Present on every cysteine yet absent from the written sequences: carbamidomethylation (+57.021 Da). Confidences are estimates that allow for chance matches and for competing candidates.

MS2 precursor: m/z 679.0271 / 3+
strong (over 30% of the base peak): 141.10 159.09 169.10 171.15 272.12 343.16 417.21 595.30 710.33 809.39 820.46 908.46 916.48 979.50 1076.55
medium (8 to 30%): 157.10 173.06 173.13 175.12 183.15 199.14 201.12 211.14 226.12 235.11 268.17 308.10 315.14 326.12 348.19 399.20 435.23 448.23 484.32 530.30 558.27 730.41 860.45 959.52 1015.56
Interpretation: VVLQDFTGVPAVVDFAAMR, 99%
PTMs: none | Elemental formula: C93H147N23O26S | Monoisotopic mass: 2034.0608 Da | Intensity explained: 60% | Bond coverage: 10 of 18 | Organism: Nematostella vectensis | Measured neutral mass: 2034.059 Da | Residues whose order the peaks leave open: L3-G8, A16-M18
Annotated peaks: y10 (1076.55), y7 (809.39), y6 (710.33), y5 (595.30), int(PA) (169.10), y8 (908.46), y9 (979.50), int(PA-CO) (141.10), a2 (171.15), y1 (175.12), b9 (959.52), int(VPA) (268.17), b8 (860.45), b2 (199.14), y4 (448.23), int(GV) (157.10)

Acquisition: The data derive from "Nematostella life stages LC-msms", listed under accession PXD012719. Species of origin: Nematostella vectensis. Enzyme used for proteolysis: trypsin. Spectra were acquired on Q Exactive. Multiply charged fragments may be listed at their singly charged m/z, since the data were charge-deconvoluted.